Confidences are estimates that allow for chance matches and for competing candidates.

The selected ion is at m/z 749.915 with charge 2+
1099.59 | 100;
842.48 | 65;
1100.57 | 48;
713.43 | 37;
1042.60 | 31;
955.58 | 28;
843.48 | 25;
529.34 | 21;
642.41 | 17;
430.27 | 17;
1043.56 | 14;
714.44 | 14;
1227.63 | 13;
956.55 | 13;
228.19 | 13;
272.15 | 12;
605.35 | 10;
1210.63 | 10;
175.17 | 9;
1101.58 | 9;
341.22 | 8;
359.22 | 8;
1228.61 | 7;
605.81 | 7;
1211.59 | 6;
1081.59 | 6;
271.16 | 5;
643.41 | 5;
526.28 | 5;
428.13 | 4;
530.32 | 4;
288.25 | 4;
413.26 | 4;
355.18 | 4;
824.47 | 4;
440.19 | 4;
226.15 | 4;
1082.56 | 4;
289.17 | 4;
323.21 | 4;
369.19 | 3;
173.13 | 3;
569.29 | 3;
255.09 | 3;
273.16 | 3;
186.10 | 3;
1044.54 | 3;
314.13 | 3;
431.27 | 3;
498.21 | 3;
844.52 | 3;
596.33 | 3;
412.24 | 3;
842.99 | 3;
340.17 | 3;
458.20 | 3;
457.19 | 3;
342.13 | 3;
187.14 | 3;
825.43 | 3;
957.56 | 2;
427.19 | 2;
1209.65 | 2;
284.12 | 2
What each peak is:
173.13: b2
175.17: y1
255.09: b3-NH3
271.16: y2-NH3
272.15: b3
288.25: y2
341.22: y3-H2O
359.22: y3
412.24: y4-H2O
413.26: y4-NH3
430.27: y4
431.27: y4 13C
440.19: b5-NH3
457.19: b5
526.28: b6-H2O
529.34: y5
530.32: y5 13C
605.35: y12-H2O++
642.41: y6
643.41: y6 13C
713.43: y7
714.44: y7 13C
824.47: y8-H2O
842.48: y8
955.58: y9
956.55: y9 13C
1042.60: y10
1043.56: y10 13C
1081.59: y11-H2O
1099.59: y11
1100.57: y11 13C
1209.65: y12-H2O
1210.63: y12-NH3
1211.59: b13
1227.63: y12
1228.61: y12 13C
Best hit: GDVQGSIEAIVAALR (0.99)
Modified residues: none | Elemental formula: C64H111N19O22 | Calculated mass: 1497.8151 Da | Bonds covered: 13 of 14 | Protein's organism: Trichodesmium erythraeum | Observed mass: 1497.815 Da

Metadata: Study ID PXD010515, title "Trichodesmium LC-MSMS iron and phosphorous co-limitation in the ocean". The specimen is from Trichodesmium erythraeum IMS101. Protease for the digest: trypsin. Spectra were acquired on Orbitrap Fusion. Fragment m/z values are accurate only to about 0.5.